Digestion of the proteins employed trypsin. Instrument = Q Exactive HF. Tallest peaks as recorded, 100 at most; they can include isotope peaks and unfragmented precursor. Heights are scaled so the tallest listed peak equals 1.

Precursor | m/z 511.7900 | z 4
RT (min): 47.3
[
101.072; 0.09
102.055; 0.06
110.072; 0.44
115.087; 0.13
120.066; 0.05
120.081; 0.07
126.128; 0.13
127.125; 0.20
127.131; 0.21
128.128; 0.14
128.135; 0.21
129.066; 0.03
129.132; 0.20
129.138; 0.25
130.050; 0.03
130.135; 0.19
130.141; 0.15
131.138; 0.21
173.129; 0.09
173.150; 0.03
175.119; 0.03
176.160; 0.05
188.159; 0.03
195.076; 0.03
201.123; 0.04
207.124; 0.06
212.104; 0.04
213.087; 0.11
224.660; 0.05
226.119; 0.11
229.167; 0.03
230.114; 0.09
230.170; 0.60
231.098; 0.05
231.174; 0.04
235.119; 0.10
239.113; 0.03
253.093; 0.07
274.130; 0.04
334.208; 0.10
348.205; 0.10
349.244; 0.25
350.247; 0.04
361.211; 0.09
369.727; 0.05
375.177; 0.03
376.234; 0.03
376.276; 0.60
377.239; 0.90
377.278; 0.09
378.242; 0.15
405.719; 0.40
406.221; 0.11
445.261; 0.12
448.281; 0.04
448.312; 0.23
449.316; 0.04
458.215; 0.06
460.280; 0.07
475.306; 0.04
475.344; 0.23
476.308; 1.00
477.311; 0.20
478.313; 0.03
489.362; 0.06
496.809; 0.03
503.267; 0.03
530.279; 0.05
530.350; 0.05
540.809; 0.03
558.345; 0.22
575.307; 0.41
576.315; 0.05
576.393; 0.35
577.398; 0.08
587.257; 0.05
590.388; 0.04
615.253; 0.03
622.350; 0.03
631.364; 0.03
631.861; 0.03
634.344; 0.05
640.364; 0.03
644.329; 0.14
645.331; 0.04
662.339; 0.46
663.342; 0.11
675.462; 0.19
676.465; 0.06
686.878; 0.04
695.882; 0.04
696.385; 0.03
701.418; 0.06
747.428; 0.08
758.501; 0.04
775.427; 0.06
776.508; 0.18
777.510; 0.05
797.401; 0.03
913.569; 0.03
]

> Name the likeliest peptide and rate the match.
{"[+229.1629]-FVPQEM[+15.9949]GPHTVTVK[+229.1629]": "99%"}

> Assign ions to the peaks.
376.276: y1+
475.344: y2+
576.393: y3+
675.462: y4+
776.508: y5+
913.569: y6+
377.239: b1+
476.308: b2+
701.418: b4+
758.501: y5-H2O+
448.281: y6-H2O++
496.809: y7-H2O++
349.244: a1+
448.312: a2+
173.129: int. TV-CO
201.123: int. TV
207.124: int. PH-CO
226.119: int. PQ
235.119: int. PH
239.113: int. HT
101.072: imm(Q)
102.055: imm(E)
110.072: imm(H)
120.081: imm(F)
230.170: intact tag
126.128: reporter
127.125: reporter
127.131: reporter
128.128: reporter
128.135: reporter
129.132: reporter
129.138: reporter
130.135: reporter
130.141: reporter
131.138: reporter
231.174: intact tag iso1
350.247: a1+ iso1
377.278: y1+ iso1
378.242: b1+ iso1
449.316: a2+ iso1
477.311: b2+ iso1
478.313: b2+ iso2
577.398: y3+ iso1
676.465: y4+ iso1
777.510: y5+ iso1

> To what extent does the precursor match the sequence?
The calculated m/z is 511.7880, so the error is +3.9 ppm.

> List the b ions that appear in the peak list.
b1, b2 and b4.